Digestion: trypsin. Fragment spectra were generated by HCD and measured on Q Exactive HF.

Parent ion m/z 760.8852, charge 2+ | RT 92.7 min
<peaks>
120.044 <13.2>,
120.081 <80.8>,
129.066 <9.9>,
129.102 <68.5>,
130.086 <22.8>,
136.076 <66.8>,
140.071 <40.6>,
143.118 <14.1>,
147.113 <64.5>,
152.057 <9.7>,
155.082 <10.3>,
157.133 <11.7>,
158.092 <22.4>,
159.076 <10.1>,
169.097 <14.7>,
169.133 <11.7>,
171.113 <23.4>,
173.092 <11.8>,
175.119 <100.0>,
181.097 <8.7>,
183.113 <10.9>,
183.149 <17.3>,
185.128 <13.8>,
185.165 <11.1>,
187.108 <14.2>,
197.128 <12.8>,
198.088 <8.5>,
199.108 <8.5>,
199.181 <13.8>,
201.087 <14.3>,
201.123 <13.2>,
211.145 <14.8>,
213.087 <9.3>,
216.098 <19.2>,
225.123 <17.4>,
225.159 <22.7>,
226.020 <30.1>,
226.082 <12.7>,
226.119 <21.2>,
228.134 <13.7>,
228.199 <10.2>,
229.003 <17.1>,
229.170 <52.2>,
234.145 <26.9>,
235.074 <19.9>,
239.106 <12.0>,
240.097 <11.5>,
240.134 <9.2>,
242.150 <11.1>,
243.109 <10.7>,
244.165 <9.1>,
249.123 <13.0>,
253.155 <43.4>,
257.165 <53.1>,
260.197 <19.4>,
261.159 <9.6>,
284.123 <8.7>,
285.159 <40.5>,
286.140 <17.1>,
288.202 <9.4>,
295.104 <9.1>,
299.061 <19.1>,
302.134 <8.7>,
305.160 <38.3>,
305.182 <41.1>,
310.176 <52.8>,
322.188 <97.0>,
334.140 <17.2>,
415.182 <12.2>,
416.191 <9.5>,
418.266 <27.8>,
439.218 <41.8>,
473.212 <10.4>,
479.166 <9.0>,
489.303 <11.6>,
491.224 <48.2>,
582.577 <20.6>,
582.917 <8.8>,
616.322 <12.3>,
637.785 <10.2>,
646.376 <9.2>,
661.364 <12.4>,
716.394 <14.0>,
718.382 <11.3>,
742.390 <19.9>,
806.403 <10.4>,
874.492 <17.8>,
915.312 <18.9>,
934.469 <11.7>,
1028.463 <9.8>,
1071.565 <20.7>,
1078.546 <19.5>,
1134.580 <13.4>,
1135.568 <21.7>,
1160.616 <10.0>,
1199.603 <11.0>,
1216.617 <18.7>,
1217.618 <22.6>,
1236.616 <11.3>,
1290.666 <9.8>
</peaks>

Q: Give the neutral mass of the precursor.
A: That works out to 1519.756 Da: (m/z − 1.00728) × 2.

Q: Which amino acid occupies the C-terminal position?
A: Lysine (K).

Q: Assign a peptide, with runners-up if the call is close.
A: IGNTGGM(+15.99)LDN(+0.98)ILASK
Conf.: very likely, 95%

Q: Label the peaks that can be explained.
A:
mz,ion
147.11,y1
234.15,y2
305.18,y3
418.27,y4
646.38,y6
874.49,y8
1078.55,y10
1135.57,y11
1236.62,y12
171.11,b2
285.16,b3
129.10,y1-18
130.09,y1-17
1071.57,y11-64
143.12,a2
257.17,a3